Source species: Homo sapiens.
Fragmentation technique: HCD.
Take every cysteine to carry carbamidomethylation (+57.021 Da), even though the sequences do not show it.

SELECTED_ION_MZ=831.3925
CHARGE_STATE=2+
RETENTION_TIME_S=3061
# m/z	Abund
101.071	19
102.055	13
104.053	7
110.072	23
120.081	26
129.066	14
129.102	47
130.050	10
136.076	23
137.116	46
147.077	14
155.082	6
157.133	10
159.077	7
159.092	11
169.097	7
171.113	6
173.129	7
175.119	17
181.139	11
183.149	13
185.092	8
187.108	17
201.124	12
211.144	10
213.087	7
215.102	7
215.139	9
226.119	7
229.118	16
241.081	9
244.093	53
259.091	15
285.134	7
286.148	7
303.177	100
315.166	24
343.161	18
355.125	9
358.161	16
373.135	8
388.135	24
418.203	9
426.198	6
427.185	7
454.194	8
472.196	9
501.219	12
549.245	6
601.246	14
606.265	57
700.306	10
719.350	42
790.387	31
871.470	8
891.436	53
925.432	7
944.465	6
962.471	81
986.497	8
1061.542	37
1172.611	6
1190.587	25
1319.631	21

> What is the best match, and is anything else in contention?
GADVEEVATAIGMDQR - very strong, 99%

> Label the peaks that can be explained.
- 101.071: a2
- 102.055: imm(E)
- 104.053: imm(M)
- 129.066: b2
- 171.113: internal VA
- 175.119: y1
- 187.108: internal DV-28
- 201.124: internal VE-28
- 215.102: internal DV
- 229.118: internal VE
- 241.081: internal EE-18
- 244.093: b3
- 259.091: internal EE
- 286.148: y2-17
- 303.177: y2
- 315.166: a4
- 343.161: b4
- 358.161: internal VEE
- 418.203: y3
- 454.194: b5-18
- 549.245: y4
- 601.246: b6
- 606.265: y5
- 719.350: y6
- 790.387: y7
- 891.436: y8
- 925.432: b10-18
- 944.465: y9-18
- 962.471: y9
- 1061.542: y10
- 1190.587: y11
- 1319.631: y12